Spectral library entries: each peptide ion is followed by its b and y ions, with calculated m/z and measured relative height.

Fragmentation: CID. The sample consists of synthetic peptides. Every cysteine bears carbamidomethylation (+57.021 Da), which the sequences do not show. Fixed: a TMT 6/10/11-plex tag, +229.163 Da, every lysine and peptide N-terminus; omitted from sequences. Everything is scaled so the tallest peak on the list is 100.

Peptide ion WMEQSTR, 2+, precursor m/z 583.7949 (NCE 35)
```text
676.333, 100 = b3
491.257, 78 = y4
751.340, 58 = y6
804.391, 51 = b4
547.290, 40 = b2
416.250, 35 = b1
891.423, 33 = b5
992.471, 32 = b6
620.300, 18 = y5
175.119, 11 = y1
376.174, 6 = y6++
276.167, 5 = y2
363.199, 5 = y3
310.654, 4 = y5++
```

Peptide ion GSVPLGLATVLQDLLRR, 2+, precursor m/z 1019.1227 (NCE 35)
```text
932.067, 100 = b16++
1480.857, 55 = b13
473.292, 44 = b3
1863.126, 31 = b16
557.388, 30 = y4
782.980, 29 = y14++
853.534, 22 = b7
374.224, 18 = b2
740.450, 18 = b6
924.572, 14 = b8
832.515, 12 = y15++
683.429, 11 = b5
1124.688, 11 = b10
1237.772, 8 = b11
1564.953, 8 = y14
734.454, 7 = y13++
1025.619, 6 = b9
1365.830, 6 = b12
677.912, 5 = y12++
913.558, 5 = y7
1707.025, 4 = b15
570.345, 3 = b4
649.401, 3 = y11++
672.415, 3 = y5
800.474, 3 = y6
1184.711, 3 = y10
1354.817, 3 = y12
1593.941, 3 = b14
592.859, 2 = y10++
876.031, 2 = y16++
1113.674, 2 = y9
1297.795, 2 = y11
```

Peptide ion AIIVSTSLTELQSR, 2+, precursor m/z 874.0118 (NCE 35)
```text
1121.580, 100 = y10
1220.648, 93 = y11
527.375, 83 = b3
1333.732, 79 = y12
414.291, 75 = b2
626.444, 51 = b4
301.207, 40 = b1
1446.816, 37 = y13
1034.548, 29 = y9
503.294, 27 = y4
933.500, 27 = y8
713.476, 26 = b5
846.468, 19 = y7
733.384, 16 = y6
814.524, 13 = b6
1244.730, 12 = b10
901.556, 10 = b7
1115.687, 10 = b9
632.336, 8 = y5
1357.814, 7 = b11
1014.640, 6 = b8
1572.905, 5 = b13
390.210, 4 = y3
1485.873, 3 = b12
723.912, 2 = y13++
561.293, 1 = y10++
610.828, 1 = y11++
```

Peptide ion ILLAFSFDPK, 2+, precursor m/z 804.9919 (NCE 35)
```text
473.328, 100 = y2
1136.655, 75 = b8
787.528, 17 = b5
569.422, 12 = b3
640.460, 11 = b4
874.560, 10 = b6
456.338, 7 = b2
1040.561, 7 = y7
376.276, 6 = y1
343.254, 5 = b1
969.524, 5 = y6
735.424, 4 = y4
822.456, 4 = y5
1021.628, 4 = b7
1266.729, 4 = y9
1153.646, 3 = y8
588.355, 2 = y3
```

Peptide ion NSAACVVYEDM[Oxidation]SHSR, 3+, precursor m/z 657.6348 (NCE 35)
```text
832.418, 100 = b6
1040.410, 97 = y8
931.487, 83 = b7
733.350, 72 = b5
520.709, 64 = y8++
877.347, 64 = y7
633.277, 48 = y5
570.243, 43 = y9++
573.319, 43 = b4
748.304, 43 = y6
439.177, 34 = y7++
619.777, 31 = y10++
502.282, 29 = b3
855.377, 29 = b13++
1139.479, 29 = y9
486.242, 28 = y4
898.893, 26 = b14++
814.346, 16 = y14++
262.151, 14 = y2
374.656, 14 = y6++
399.210, 14 = y3
431.245, 12 = b2
1094.550, 10 = b8
699.792, 9 = y11++
735.311, 9 = y12++
1338.620, 9 = b10
317.142, 7 = y5++
344.213, 5 = b1
770.830, 5 = y13++
1223.593, 5 = b9
1238.547, 3 = y10
200.109, 2 = y3++
```

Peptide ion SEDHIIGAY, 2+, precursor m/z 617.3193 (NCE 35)
```text
526.782, 100 = b8++
491.264, 42 = b7++
406.211, 35 = b5++
349.669, 26 = b4++
462.753, 26 = b6++
811.415, 20 = b5
698.331, 13 = b4
423.224, 9 = y4
536.308, 5 = y5
924.499, 5 = b6
561.272, 4 = b3
253.118, 3 = y2
310.140, 2 = y3
446.245, 2 = b2
673.367, 1 = y6
788.394, 1 = y7
```

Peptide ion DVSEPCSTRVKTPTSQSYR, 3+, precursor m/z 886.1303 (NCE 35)
```text
999.025, 100 = y15++
1156.597, 34 = y18++
660.340, 31 = b4
1241.636, 20 = b18++
1107.063, 18 = y17++
345.197, 13 = b1
531.298, 8 = b3
838.405, 8 = y7
444.266, 7 = b2
870.484, 5 = y13++
1063.547, 5 = y16++
631.306, 4 = b9++
757.393, 3 = b5
826.968, 3 = y12++
859.469, 3 = b11++
939.453, 3 = y8
1116.588, 3 = b16++
1160.104, 3 = b17++
1395.779, 3 = y10
698.393, 2 = y10++
776.444, 2 = y11++
909.993, 2 = b12++
1296.711, 2 = y9
640.305, 1 = y5
648.859, 1 = y9++
741.353, 1 = y6
917.424, 1 = b6
1004.456, 1 = b7
1052.559, 1 = b15++
1105.503, 1 = b8
```

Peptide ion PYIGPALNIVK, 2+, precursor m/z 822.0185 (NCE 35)
```text
1040.667, 100 = y8
757.445, 76 = b5
603.370, 61 = b3
490.286, 51 = b2
983.645, 46 = y7
660.392, 40 = b4
376.276, 38 = y1
1153.751, 27 = y9
1267.761, 25 = b10
475.344, 17 = y2
702.471, 17 = y4
1168.693, 17 = b9
1055.609, 16 = b8
941.566, 13 = b7
588.428, 11 = y3
815.555, 6 = y5
828.482, 6 = b6
1316.814, 5 = y10
886.592, 4 = y6
492.326, 2 = y7++
577.379, 2 = y9++
658.911, 2 = y10++
```

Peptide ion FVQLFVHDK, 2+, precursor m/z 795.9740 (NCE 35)
```text
376.276, 100 = y1
1215.672, 98 = b8
717.450, 86 = b4
628.362, 73 = y3
864.518, 70 = b5
963.586, 69 = b6
604.366, 63 = b3
874.498, 59 = y5
377.239, 44 = b1
727.430, 44 = y4
987.582, 37 = y6
1214.709, 31 = y8
491.303, 30 = y2
476.307, 29 = b2
1115.641, 27 = y7
1100.645, 21 = b7
607.858, 12 = y8++
608.340, 7 = b8++
494.295, 2 = y6++
550.826, 1 = b7++
558.324, 1 = y7++
```

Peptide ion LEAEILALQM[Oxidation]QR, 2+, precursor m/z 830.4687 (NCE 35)
```text
691.356, 100 = y5
898.545, 79 = b6
472.297, 71 = b2
672.377, 64 = b4
785.461, 64 = b5
969.582, 64 = b7
343.254, 36 = b1
762.393, 36 = y6
1188.641, 36 = y10
578.271, 29 = y4
988.561, 29 = y8
1082.666, 29 = b8
875.477, 21 = y7
1210.724, 21 = b9
1317.683, 21 = y11
543.334, 14 = b3
1117.603, 14 = y9
303.178, 7 = y2
450.213, 7 = y3
```

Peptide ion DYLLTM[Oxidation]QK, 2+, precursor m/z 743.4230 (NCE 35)
```text
621.345, 100 = b3
345.197, 62 = b1
508.260, 53 = b2
865.501, 44 = y5
835.476, 39 = b5
504.334, 36 = y2
376.276, 34 = y1
1141.649, 32 = y7
752.417, 28 = y4
978.586, 23 = y6
651.370, 20 = y3
1110.570, 15 = b7
982.512, 11 = b6
571.328, 3 = y7++
433.254, 1 = y5++
489.796, 1 = y6++
```